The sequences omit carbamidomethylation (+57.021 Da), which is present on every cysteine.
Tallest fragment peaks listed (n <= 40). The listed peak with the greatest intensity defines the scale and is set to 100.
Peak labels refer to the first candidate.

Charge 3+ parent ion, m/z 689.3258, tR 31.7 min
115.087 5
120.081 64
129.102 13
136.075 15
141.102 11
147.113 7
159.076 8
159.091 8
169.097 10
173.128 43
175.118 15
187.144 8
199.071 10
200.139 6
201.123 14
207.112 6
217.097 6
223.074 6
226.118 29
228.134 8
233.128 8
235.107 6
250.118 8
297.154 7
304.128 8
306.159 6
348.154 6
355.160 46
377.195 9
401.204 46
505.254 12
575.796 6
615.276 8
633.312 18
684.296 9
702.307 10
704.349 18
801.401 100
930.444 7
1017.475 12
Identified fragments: 175.118 -> y1 +R, 306.159 -> y2 +M, 377.195 -> y3 +A, 505.254 -> y4 +Q, 633.312 -> y5 +Q, 704.349 -> y6 +A, 801.401 -> y7 +P, 401.204 -> y7^2+, 930.444 -> y8 +E, 1017.475 -> y9 +S, 201.123 -> b2 +SL, 173.128 -> a2, 141.102 -> internal PA-CO, 169.097 -> internal PA, 207.112 -> internal SF-CO, 217.097 -> internal SF-H2O, 226.118 -> internal PQ, 235.107 -> internal SF, 297.154 -> internal PAQ, 348.154 -> internal PYS, 355.160 -> internal PQE, 615.276 -> internal PQEPY, 702.307 -> internal PQEPYS, 120.081 -> immonium F, 136.075 -> immonium Y
Putative peptide: SLPQEPYSFSEPAQQAMR (prob. 99%)
PTMs: none
Precursor error: -0.9 ppm
Measured neutral mass: 2064.956 Da
Order taken from the database: S1-L2, P3-F9

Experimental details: Source organism: Homo sapiens. Experimental condition: material: urine; clinical group: healthy; extract: protein fraction (ultrafiltration retentate, digested); fraction: fraction 3-5; method: LC-MS/MS, Q Exactive. Spectra were acquired by HCD fragmentation.